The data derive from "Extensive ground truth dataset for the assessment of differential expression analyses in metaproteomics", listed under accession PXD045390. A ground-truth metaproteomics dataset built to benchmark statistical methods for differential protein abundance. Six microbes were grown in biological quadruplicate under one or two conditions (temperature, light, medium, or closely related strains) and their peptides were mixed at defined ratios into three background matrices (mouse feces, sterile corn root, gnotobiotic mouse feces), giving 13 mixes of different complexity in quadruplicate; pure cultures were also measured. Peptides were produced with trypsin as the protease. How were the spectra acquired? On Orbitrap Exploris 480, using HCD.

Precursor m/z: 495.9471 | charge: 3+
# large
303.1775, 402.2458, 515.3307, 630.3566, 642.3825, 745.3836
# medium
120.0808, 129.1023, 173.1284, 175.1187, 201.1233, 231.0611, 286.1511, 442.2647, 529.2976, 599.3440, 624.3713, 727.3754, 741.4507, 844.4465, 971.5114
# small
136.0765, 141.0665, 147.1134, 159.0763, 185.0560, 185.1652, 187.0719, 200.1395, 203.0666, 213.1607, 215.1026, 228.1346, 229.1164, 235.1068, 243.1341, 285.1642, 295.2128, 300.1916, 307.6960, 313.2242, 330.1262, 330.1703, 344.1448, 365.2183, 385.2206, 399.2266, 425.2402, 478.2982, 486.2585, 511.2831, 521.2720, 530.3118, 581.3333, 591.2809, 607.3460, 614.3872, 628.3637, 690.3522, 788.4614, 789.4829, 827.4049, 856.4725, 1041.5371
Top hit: AKLESLVDDLVQR
Est. probability: 98%
Modified residues: none
Mass error: -0.3 ppm
Share of listed intensity explained: 83%
Assigned peaks: int SL-CO = 173.1284, y1 = 175.1187, int LV-CO = 185.1652, b2 = 200.1395, int SL = 201.1233, int DD-CO = 203.0666, int LV = 213.1607, int VD = 215.1026, int VQ = 228.1346, int DL = 229.1164, int DD = 231.0611, int LE = 243.1341, y2-NH3 = 286.1511, b3-H2O = 295.2128, int SLV = 300.1916, y2 = 303.1775, b3 = 313.2242, int DDL = 344.1448, y3-NH3 = 385.2206, y3 = 402.2458, b4-NH3 = 425.2402, b4 = 442.2647, b9 2+ = 486.2585, b5-H2O = 511.2831, y4 = 515.3307, b5 = 529.2976, a6 = 614.3872, b6-H2O = 624.3713, y5 = 630.3566, b6 = 642.3825, y6-H2O = 727.3754, b7 = 741.4507, y6 = 745.3836, y7 = 844.4465, b8 = 856.4725, b9 = 971.5114
Apparently also in the isolation window: ADFITLHVPMTDK/3 at m/z 496.59, with y1 = 147.1134, b2 = 187.0719, y5 = 591.2809, y6 = 690.3522, y7 = 827.4049, y9 = 1041.5371